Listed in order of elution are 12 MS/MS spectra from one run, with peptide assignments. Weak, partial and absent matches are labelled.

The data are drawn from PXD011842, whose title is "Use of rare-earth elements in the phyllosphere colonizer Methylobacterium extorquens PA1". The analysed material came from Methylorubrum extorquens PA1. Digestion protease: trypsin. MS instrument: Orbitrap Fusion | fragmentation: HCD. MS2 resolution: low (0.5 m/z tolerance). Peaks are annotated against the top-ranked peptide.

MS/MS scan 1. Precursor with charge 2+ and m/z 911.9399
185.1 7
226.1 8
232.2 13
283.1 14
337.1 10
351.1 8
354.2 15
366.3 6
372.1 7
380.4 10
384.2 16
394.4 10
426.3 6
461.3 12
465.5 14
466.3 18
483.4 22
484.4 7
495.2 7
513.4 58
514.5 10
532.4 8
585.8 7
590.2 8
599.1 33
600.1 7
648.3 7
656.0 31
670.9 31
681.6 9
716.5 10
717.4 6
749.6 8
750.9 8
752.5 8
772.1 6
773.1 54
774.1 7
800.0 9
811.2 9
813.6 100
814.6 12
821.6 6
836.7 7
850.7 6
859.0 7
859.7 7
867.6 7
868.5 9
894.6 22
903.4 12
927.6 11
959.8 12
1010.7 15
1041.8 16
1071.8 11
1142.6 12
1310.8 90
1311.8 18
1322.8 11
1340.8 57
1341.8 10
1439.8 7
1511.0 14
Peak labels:
y8	813.6
y14	1310.8
b5	513.4
y14^2	656.0
y14 iso1	1311.8
b4	384.2
y11	1041.8
b11	1010.7
y16	1511.0
y2	232.2
y4	461.3
y8 iso1	814.6
y12	1142.6
y9	927.6
b5 iso1	514.5
y7	716.5
b7	681.6
y18^2 or a10	868.5
y17-H2O^2	811.2
y5	532.4
y18-H2O^2	859.7
y15	1439.8
b2	185.1
b5-H2O	495.2
b4-H2O	366.3
b9-H2O	821.6
Sequences that fit: {"SPQAEPATGGNPPSAQTGR": "90%"}
Explained intensity: 50%

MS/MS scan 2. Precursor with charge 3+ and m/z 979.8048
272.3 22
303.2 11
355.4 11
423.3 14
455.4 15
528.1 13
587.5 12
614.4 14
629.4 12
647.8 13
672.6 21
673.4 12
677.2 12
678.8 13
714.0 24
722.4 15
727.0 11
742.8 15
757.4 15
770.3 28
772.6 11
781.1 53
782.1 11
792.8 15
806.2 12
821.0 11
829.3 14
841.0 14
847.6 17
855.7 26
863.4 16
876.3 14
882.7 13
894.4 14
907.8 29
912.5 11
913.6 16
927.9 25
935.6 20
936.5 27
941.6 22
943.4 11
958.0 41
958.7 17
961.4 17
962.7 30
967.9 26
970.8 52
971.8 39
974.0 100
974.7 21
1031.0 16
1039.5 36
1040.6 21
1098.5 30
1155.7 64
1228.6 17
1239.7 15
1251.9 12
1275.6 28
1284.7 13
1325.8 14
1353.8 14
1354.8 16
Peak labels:
y21^2	1155.7
y9	1039.5
b3	272.3
y9 iso1	1040.6
b12	1228.6
b19^2	1031.0
b15^2	792.8
b14^2	742.8
y11	1239.7
y6	614.4
y8	876.3
b13^2	678.8
y13^2	727.0
y16^2	912.5
y3	303.2
Sequences that fit: {"ISAVQKDENGADKQVNSIYMMSHSGAR with an M+1 precursor": "85%"}
Explained intensity: 22%
Protein: DNA-directed RNA polymerase subunit beta' (rpoC, A9W8N9)
Protein's organism: Methylorubrum extorquens

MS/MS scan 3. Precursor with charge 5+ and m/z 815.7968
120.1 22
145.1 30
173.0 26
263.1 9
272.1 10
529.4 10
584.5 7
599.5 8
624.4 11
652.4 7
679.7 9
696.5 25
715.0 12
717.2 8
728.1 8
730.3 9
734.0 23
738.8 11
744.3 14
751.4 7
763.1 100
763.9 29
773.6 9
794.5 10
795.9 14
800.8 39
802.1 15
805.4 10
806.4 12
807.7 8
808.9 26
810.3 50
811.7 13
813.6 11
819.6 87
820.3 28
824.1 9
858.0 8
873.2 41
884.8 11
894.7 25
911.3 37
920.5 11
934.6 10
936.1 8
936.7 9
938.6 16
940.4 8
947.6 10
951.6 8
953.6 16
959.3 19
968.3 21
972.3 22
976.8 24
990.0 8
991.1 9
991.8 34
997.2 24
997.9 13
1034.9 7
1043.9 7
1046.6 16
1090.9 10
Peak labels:
y21^3	763.1
y23^3	819.6
y8	810.3
y24^3	873.2
y22^3 or b15-H2O^2	800.8
a2	145.1
b23^3	820.3
b2	173.0
y15^2	808.9
imm. F	120.1
b18^2 or b9	938.6
b9-H2O	920.5
y2 or b3	272.1
y9	947.6
y14^2	773.6
y6	584.5
y19^2	1043.9
Sequences that fit: {"TAVETHVSLFDGSNC(+57.02)GLSLTDRPAFSVQHHPEASPGPR with an M+1 precursor": "75%", "TAVETHVSLFDGSNC(+57.02)GLSLTDRPAFSVQ(+0.98)HHPEASPGPR": "5%"}
Protein: Carbamoyl phosphate synthase small chain (carA, A0AAX3WGI1)
Protein's organism: Methylorubrum extorquens

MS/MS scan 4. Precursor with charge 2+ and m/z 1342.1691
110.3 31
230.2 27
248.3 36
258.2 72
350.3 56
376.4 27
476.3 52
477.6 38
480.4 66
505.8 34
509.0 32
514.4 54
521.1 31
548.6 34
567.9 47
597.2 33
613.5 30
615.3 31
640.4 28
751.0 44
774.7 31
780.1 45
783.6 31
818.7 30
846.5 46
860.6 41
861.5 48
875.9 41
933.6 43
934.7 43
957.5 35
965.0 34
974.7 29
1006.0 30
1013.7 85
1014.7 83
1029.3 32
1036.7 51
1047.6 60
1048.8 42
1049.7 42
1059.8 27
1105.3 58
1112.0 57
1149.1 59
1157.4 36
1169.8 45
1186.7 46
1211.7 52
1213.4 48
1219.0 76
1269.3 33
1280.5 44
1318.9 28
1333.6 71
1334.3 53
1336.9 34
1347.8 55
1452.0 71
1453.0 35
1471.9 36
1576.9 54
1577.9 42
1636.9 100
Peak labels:
b2	258.2
prec-H2O^2	1333.6
y13	1452.0
b12	1347.8
y4	476.3
b8	933.6
y8	860.6
y21^2	1157.4
y2	248.3
y13 iso1	1453.0
y12	1336.9
imm. H	110.3
y15^2	818.7
y12-H2O	1318.9
a2 or y2-H2O	230.2
Sequences that fit: {"WAIHPSQIDLAN(+0.98)EVFTPSEAEVTK": "40%"}

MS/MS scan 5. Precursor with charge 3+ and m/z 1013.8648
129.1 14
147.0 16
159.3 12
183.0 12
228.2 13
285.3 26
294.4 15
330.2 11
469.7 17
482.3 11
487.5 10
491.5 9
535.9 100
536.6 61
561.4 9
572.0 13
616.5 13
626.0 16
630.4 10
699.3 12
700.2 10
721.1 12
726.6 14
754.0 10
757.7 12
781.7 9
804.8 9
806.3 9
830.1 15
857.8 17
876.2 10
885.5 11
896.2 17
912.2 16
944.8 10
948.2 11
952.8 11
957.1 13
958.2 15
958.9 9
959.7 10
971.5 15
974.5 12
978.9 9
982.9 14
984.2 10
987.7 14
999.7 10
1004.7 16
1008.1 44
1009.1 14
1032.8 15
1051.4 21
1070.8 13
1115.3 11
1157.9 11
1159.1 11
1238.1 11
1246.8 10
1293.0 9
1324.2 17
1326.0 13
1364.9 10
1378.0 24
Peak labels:
prec-H2O^3	1008.1
b3	285.3
y19^2 or a9	1004.7
b9	1032.8
y2	294.4
y13^2	726.6
y26^3	957.1
b22-H2O^2	1157.9
b6-H2O	630.4
y12	1364.9
Sequences that fit: {"NGIVYTLDRTDGALVSANKLDDTVN(+0.98)VFK": "25%", "NGIVYTLDRTDGALVSANKLDDTVNVFK with an M+1 precursor": "15%"}

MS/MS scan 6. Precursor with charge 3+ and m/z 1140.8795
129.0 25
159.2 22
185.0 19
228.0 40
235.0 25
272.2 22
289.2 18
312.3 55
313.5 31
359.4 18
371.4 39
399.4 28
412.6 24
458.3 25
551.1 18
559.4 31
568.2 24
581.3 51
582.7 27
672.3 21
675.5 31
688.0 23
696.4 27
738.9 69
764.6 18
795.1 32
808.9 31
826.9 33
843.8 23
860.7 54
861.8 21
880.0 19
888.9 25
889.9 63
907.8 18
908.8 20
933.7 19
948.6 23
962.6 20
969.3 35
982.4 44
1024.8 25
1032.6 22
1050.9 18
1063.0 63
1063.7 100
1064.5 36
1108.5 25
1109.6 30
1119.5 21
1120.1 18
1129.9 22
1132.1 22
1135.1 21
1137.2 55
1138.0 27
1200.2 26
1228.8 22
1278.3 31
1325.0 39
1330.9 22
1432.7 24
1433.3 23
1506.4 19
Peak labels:
y20^2	1063.0
b3	228.0
y24^2	1325.0
y26^2	1432.7
y16^2	843.8
y2-NH3	272.2
y17^2	907.8
y2	289.2
Sequences that fit: {"AVGLTNDTSC(+57.02)EFPITQADLGDAM(+15.99)GLSTVHINR with an M+1 precursor": "40%"}

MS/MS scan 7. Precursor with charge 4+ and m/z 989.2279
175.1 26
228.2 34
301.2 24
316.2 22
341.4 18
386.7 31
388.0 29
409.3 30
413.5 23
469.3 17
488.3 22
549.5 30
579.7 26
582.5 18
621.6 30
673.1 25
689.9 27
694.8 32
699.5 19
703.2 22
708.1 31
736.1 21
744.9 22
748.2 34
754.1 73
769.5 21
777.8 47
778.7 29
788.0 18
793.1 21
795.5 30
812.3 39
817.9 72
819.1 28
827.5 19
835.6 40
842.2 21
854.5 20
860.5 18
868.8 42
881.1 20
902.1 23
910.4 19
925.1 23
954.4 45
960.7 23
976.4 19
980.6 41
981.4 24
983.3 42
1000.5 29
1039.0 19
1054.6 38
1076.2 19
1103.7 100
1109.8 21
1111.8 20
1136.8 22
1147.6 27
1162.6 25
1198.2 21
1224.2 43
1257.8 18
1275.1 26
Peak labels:
b21^2	1103.7
y22^3	777.8
b16^2	868.8
b15^2	812.3
y3	409.3
y7	795.5
b24^2	1275.1
y1	175.1
y11-NH3	1162.6
b3	301.2
Sequences that fit: {"VSNKDGDDSEVDYVVNAGNKVQDVLLNGNVSEVASM(+15.99)R with an M+1 precursor": "40%"}

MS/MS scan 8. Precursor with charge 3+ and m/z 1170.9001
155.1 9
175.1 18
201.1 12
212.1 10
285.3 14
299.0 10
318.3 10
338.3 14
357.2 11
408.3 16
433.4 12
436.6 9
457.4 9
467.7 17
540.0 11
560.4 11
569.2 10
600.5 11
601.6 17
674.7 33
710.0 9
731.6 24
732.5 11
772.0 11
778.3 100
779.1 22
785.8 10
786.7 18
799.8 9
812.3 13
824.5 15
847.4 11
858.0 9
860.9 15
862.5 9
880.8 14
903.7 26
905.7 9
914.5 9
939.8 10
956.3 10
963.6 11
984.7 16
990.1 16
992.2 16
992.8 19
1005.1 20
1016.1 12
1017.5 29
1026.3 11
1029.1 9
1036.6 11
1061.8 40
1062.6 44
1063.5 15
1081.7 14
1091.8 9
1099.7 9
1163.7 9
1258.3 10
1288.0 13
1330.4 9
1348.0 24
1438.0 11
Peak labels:
y15^2	778.3
y20^2	1061.8
y8	903.7
y6	731.6
y1	175.1
b6-H2O	601.6
y6 iso1	732.5
y18^2	956.3
Sequences that fit: {"VTLFASEGSDPALVPNPVC(+57.02)PPTGDALGDPVAC(+57.02)ER with an M+2 precursor": "45%"}

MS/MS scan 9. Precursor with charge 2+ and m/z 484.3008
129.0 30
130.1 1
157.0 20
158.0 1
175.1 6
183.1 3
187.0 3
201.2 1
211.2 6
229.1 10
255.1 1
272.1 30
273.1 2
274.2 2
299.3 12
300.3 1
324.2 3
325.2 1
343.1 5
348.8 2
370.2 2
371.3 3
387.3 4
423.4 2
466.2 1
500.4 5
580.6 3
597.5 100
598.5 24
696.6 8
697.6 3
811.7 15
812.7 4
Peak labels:
y5	597.5
a1	129.0
b2	272.1
y5 iso1	598.5
b1	157.0
y7	811.7
y5^2	299.3
y6	696.6
y1	175.1
y4	500.4
a3	343.1
y7 iso1	812.7
y3	387.3
y5-NH3	580.6
b3	371.3
y6 iso1	697.6
y2	274.2
y6^2	348.8
Sequences that fit: {"(+43.01)-IDVPLIVR": "85%"}
Explained intensity: 87%
Protein: Succinate--CoA ligase [ADP-forming] subunit beta (mtkA, A0A1S1P402)
Protein's organism: Methylorubrum extorquens

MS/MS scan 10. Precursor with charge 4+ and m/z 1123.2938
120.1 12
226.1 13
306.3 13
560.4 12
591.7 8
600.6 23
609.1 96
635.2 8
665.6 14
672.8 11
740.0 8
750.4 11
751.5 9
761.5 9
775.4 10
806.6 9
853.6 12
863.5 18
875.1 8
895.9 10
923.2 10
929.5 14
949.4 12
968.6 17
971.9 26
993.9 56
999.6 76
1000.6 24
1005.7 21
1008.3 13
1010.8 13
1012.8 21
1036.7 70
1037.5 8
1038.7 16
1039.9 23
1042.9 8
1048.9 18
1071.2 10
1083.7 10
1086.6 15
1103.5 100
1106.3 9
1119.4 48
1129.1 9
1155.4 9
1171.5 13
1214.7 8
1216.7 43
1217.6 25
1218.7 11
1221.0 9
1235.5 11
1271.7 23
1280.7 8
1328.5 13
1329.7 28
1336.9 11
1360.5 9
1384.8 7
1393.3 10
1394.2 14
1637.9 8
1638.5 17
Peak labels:
y10^2	609.1
y10	1216.7
y11	1329.7
y10 iso1	1217.6
b28^3	1005.7
y7	863.5
b26^3	929.5
y11^2	665.6
y2	306.3
y14^2	853.6
y9^2	560.4
a9	949.4
imm. F	120.1
b13^2	672.8
b25^2	1336.9
y6	750.4
b26^2	1393.3
b20-H2O^2	1071.2
y32^3	1214.7
b30^2	1637.9
y5	635.2
Sequences that fit: {"Q(+0.98)EAAGVYEQGGRPELAESERAEAEIIQTFLPQQLDEAEMR": "55%", "QEAAGVYEQ(+0.98)GGRPELAESERAEAEIIQTFLPQQLDEAEMR": "15%", "QEAAGVYEQGGRPELAESERAEAEIIQTFLPQQLDEAEMR with an M+1 precursor": "10%"}

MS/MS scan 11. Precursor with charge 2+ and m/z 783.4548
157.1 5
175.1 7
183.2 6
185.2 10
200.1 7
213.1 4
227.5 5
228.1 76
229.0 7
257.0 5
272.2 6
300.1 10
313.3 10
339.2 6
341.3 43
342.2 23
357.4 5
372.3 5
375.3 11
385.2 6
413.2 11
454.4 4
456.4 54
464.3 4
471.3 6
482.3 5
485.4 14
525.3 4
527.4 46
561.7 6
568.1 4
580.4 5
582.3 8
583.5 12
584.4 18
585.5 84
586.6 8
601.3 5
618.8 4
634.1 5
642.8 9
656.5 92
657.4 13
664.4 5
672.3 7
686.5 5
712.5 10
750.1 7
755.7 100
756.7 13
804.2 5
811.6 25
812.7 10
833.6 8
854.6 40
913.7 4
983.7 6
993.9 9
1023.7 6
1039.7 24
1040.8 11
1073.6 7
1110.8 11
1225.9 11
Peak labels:
y7	755.7
y6	656.5
y5	585.5
b2	228.1
b4	456.4
b5	527.4
b3	341.3
y8	854.6
b8	811.6
y10	1039.7
b6	584.4
y7 iso1	756.7
y6 iso1	657.4
y10 iso1	1040.8
y11	1110.8
y3	375.3
y12	1225.9
a3	313.3
b8 iso1	812.7
b7	712.5
y5 iso1	586.6
a2	200.1
y1	175.1
y4-NH3	471.3
y3-H2O	357.4
Sequences that fit: {"(+43.01)-AIIDAGQVVAPLSIR": "90%"}
Explained intensity: 73%
Protein: DNA-directed RNA polymerase subunit beta' (rpoC, A9W8N9)
Protein's organism: Methylorubrum extorquens

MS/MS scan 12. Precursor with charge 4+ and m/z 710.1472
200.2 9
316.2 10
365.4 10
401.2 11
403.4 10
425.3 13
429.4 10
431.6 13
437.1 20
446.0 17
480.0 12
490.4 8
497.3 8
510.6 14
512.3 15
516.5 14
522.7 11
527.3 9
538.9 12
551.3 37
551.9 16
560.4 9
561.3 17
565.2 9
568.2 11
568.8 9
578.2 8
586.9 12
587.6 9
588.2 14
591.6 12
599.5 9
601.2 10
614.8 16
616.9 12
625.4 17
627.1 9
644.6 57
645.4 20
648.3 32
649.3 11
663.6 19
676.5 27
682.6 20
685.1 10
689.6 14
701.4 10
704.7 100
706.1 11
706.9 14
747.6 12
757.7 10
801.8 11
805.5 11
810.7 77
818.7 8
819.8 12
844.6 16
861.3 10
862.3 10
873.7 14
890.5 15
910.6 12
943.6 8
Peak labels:
y16^2	810.7
y6	648.3
y5	561.3
b8^2 or y4	446.0
b8	890.5
y18^2	910.6
y7	747.6
y6 iso1	649.3
b10^2	560.4
a2	200.2
Sequences that fit: {"NIHIIDLAQTVPALHAALQAVSDTVAR": "99%"}
Explained intensity: 20%
Protein: Small ribosomal subunit protein uS2 (rpsB, A9W4G3)
Protein's organism: Methylorubrum extorquens